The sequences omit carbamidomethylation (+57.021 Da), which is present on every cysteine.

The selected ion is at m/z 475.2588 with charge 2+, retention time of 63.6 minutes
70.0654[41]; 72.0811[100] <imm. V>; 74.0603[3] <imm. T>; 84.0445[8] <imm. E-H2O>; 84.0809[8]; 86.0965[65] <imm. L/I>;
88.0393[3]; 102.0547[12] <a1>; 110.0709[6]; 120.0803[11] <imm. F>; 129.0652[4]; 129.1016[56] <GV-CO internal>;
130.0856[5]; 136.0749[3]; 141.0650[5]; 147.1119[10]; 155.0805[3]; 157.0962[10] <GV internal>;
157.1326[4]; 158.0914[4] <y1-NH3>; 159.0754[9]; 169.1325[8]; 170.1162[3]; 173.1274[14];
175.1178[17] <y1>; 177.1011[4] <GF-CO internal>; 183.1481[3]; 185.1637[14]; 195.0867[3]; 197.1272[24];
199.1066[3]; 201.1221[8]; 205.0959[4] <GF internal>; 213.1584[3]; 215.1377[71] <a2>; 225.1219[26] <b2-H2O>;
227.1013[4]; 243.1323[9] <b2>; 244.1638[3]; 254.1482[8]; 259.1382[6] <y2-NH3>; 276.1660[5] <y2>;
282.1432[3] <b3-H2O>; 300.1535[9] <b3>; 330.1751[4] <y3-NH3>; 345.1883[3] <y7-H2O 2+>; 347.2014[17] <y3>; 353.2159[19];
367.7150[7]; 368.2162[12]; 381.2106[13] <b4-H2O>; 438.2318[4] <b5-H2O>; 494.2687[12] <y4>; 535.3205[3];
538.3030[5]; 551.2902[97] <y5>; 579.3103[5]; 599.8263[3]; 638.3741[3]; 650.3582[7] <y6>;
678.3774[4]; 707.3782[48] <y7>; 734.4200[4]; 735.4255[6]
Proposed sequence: ELGVGFATR - 0.99
PTMs: none
Precursor error: +0.2 ppm
Share of listed intensity explained: 70%

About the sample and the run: The origin of the sample is Sparus aurata. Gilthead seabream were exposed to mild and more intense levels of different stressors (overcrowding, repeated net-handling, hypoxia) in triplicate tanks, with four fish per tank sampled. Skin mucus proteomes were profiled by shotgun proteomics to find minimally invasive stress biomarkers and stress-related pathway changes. Recorded for this sample: material: skin mucus; treatment: repeated net-handling. The protease here was trypsin. Data acquired on Q Exactive.